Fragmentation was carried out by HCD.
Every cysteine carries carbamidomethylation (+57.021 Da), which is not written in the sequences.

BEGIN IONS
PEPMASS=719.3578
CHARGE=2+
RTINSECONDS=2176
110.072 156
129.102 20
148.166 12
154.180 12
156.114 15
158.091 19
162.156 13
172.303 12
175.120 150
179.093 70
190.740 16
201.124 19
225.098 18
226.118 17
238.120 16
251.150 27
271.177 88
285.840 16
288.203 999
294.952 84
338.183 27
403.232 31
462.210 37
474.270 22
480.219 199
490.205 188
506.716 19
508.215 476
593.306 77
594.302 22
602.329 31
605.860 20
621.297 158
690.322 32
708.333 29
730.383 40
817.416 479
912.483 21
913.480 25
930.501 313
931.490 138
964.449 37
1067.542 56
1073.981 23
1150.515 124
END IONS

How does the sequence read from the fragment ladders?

The precursor appears at m/z 719.3578 with charge 2+; its neutral mass is 1436.701 Da.

We read the y series from the C-terminus, starting from water plus a proton (19.018):
y1 175.120: +156.102 = R
y2 288.203: +113.083 = L/I
y3 403.232: +115.029 = D
y4 474.270: +71.038 = A
y5 602.329: +128.059 = Q
y6 730.383: +128.054 = Q
y7 817.416: +87.033 = S
y8 930.501: +113.085 = L/I
Between the last y ion and the whole peptide (MH+): 507.21 = an open gap

b series, reading in from the N-terminus, initial value a proton (1.007):
b? 508.215: +507.208 = an open gap
b? 621.297: +113.082 = L/I
b? 708.333: +87.036 = S
b? 964.449: +256.116 = a mass that would fit Q + Q
b? 1150.515: +186.066 = a gap (could be W, or A + D, or E + G, in either order)
Interval from the last b ion to the full peptide (MH+ less H2O): 269.18 = a gap (could be L/I + R, in either order)

Combined: [gap 507.208]LSQQADLR. These steps give only the mass of each gap. L = Leu or Ile.

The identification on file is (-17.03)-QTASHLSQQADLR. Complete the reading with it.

(-17.03)-QTASH weighs 507.208, for the gap of 507.208.
Peptide mass: 1436.701 Da (calculated).

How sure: secure, 99%
Explained peaks:
Imm-H 110.072
y1-NH3 158.091
y1 175.120
internal-LS 201.124
internal-SH 225.098
internal-HL 251.150
y2-NH3 271.177
y2 288.203
internal-SHL 338.183
y3 403.232
y4 474.270
a5 480.219
b5-H2O 490.205
b5 508.215
a6 593.306
y5 602.329
b6 621.297
b7-H2O 690.322
b7 708.333
y6 730.383
y7 817.416
y8-H2O 912.483
y8-NH3 913.480
y8 930.501
b9 964.449
b11 1150.515